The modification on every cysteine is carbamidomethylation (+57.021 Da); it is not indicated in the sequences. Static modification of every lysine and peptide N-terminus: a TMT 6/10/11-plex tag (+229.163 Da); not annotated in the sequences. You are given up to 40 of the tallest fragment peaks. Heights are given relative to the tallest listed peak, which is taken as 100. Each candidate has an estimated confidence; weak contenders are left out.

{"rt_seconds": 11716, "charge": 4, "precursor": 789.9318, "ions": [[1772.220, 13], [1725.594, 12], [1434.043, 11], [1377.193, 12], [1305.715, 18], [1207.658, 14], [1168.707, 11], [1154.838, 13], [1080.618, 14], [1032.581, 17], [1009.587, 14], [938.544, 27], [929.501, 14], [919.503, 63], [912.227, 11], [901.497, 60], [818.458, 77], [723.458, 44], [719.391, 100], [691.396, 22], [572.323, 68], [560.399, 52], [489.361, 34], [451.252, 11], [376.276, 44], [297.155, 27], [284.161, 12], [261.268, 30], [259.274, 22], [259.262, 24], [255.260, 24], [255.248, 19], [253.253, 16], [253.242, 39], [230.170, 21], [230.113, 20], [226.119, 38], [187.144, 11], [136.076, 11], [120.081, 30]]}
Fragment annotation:
- 376.276: y1
- 489.361: y2
- 560.399: y3
- 723.458: y4
- 938.544: y7
- 1009.587: y8
- 1080.618: y9
- 1305.715: y11
- 572.323: b3
- 719.391: b4
- 818.458: b5
- 919.503: b6
- 1032.581: b7
- 901.497: b6-H2O
- 691.396: a4
- 226.119: int PQ
- 230.113: int TQ
- 297.155: int PQA
- 120.081: Imm-F
- 136.076: Imm-Y
- 230.170: whole tag
Sequence: DLNFVTISSTLATQMPQAAGSAYALK (0.99)
Modified residues: only the fixed ones; Formula: C135[13C]8H232N32[15N]2O43S; Mass error: +1.2 ppm; Protein: 2-oxoisovalerate dehydrogenase subunit alpha (MGAL_10B037925, A0A8B6FVV4); Organism: Mytilus galloprovincialis; Measured neutral mass: 3155.698 Da; Order taken from the database: D1-N3, S8-M15, P16-Q17, G20-A22

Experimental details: Source organism: Mytilus galloprovincialis. Conditions of this sample: material: oocytes; multiplexed conditions: seawater control, DMSO 1.5 M, ethylene glycol 1.5 M, each cryoprotectant with flash freezing or monitored slow freezing; fraction: 8. Enzyme used for proteolysis: trypsin. Which instrument? LTQ Orbitrap Elite.